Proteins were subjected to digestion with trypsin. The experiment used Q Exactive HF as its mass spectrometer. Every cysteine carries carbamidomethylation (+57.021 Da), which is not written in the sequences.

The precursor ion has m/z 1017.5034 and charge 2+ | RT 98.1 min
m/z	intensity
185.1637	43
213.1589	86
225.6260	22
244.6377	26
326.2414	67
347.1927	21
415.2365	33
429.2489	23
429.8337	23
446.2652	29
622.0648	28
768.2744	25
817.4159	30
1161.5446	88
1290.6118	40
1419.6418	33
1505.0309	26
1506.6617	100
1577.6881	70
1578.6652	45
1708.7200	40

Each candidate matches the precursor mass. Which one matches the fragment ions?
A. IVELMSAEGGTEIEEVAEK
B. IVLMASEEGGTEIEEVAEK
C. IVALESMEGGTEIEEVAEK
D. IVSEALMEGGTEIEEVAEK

Choice B (IVLMASEEGGTEIEEVAEK).

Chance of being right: 0.99
Peak identities:
| m/z | ion |
|---|---|
| 185.1637 | a2 |
| 213.1589 | b2 |
| 326.2414 | b3 |
| 347.1927 | y3 |
| 415.2365 | VLMA internal |
| 446.2652 | y4 |
| 817.4159 | y7 |
| 1161.5446 | y11 |
| 1290.6118 | y12 |
| 1419.6418 | y13 |
| 1506.6617 | y14 |
| 1577.6881 | y15 |
| 1708.7200 | y16 |